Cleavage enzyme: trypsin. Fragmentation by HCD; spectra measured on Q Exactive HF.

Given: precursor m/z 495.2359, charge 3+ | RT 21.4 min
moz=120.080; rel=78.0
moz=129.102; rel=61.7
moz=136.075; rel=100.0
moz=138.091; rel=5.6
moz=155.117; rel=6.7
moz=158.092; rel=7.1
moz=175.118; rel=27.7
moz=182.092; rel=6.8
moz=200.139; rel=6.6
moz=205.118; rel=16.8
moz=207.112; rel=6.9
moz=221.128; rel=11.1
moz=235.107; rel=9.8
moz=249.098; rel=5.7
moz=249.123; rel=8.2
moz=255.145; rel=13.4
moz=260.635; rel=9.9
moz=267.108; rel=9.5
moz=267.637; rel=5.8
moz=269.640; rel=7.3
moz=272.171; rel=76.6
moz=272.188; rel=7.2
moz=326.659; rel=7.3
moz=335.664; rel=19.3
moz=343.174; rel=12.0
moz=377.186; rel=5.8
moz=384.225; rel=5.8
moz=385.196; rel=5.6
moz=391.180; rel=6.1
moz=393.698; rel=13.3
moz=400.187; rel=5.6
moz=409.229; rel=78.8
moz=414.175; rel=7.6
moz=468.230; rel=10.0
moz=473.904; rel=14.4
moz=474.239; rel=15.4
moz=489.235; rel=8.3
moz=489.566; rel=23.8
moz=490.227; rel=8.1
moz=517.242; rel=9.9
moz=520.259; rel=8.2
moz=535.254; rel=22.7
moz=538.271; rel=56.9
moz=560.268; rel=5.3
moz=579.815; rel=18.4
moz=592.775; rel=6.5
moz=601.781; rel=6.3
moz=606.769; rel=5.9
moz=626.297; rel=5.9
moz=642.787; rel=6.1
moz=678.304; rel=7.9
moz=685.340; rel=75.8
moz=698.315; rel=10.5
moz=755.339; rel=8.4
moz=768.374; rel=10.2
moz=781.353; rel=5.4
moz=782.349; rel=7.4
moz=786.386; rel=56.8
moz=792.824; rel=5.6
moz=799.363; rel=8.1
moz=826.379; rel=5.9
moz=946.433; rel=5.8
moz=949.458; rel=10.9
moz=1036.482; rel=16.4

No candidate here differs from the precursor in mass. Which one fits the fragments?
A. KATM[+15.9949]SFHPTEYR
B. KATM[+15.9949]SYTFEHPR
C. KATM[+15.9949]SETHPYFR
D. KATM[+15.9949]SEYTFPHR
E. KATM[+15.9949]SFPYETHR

(B)

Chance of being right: 99%
What each peak is:
Imm-F 120.080
Imm-Y 136.075
y1-17 158.092
y1 175.118
b2 200.139
y3(2+) 205.118
int. TF-28 221.128
int. EH-18 249.098
int. TF 249.123
y2-17 255.145
y4-18(2+) 260.635
int. EH 267.108
y4(2+) 269.640
y2 272.171
y5(2+) 343.174
b4-64 384.225
b7-18(2+) 391.180
y6(2+) 393.698
b7(2+) 400.187
y3 409.229
int. FEH 414.175
parent-64(3+) 473.904
parent-64(3+)+i 474.239
parent-18(3+) 489.235
parent-17(3+) 489.566
b5-18 517.242
y4-18 520.259
b5 535.254
y4 538.271
b10(2+) 606.769
y10(2+) 642.787
y11(2+) 678.304
y5 685.340
b6 698.315
y6-18 768.374
b7-18 781.353
y6 786.386
b7 799.363
b8 946.433
y7 949.458
y8 1036.482